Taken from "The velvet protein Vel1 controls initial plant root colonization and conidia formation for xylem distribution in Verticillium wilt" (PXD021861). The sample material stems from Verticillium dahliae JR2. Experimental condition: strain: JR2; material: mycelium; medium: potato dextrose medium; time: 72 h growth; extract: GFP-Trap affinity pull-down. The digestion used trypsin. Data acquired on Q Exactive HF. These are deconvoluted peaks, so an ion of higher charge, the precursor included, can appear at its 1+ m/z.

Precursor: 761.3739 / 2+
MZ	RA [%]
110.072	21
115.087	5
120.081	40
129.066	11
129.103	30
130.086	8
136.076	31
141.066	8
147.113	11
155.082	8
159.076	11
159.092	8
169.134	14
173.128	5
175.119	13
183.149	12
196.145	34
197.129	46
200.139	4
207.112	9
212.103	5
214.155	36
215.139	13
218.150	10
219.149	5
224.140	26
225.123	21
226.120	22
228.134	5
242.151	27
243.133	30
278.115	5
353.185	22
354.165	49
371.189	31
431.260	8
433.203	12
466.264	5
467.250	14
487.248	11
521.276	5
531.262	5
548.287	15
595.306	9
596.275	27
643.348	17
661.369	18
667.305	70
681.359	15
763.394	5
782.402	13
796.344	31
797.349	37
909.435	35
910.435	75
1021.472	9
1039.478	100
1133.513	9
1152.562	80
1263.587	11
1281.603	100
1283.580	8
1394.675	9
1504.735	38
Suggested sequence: QLELELEAYREE (confident, 99%)
Mods: none | Molecular formula: C66H104N16O25 | Calculated mass: 1520.7359 Da | Mass error: -1.7 ppm | Matched intensity: 32% | Backbone bonds with an ion: 7 of 11
Fragment assignments: 433.203 = y3 | 596.275 = y4 | 667.305 = y5 | 796.344 = y6 | 909.435 = y7 | 242.151 = b2 | 371.189 = b3 | 1263.587 = y10-NH3 | 224.140 = b2-H2O | 225.123 = b2-NH3 | 353.185 = b3-H2O | 354.165 = b3-NH3 | 466.264 = b4-H2O | 467.250 = b4-NH3 | 595.306 = b5-H2O | 214.155 = a2 | 136.076 = immonium Y